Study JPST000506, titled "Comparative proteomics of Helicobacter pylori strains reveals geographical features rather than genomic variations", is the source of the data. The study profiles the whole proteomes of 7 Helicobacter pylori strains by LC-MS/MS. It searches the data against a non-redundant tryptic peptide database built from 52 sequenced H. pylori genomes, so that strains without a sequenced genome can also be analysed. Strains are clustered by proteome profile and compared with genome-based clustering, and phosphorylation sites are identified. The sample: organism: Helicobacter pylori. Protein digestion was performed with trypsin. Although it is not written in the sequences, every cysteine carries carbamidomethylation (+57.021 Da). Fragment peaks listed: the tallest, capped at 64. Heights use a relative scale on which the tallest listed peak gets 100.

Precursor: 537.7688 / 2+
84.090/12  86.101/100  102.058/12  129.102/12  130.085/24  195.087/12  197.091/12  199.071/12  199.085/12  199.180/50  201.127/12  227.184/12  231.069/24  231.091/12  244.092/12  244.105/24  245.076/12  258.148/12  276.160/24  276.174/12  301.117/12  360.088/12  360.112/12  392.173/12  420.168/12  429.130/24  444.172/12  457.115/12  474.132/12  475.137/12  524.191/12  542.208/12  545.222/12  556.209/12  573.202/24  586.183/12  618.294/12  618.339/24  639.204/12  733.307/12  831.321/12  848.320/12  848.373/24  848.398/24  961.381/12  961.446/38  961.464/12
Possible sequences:
* ILDDENVEK: almost certain
Modifications: none
Monoisotopic mass: 1073.5241 Da
Bond coverage: 5 of 8
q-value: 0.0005
Ions assigned: imm(E) at 102.06; y1-H2O at 129.10; y1-NH3 at 130.09; a2 at 199.18; b2 at 227.18; y2-H2O at 258.15; y2 at 276.16; y5 at 618.29; y6 at 733.31; y7-NH3 at 831.32; y7 at 848.37; y8 at 961.45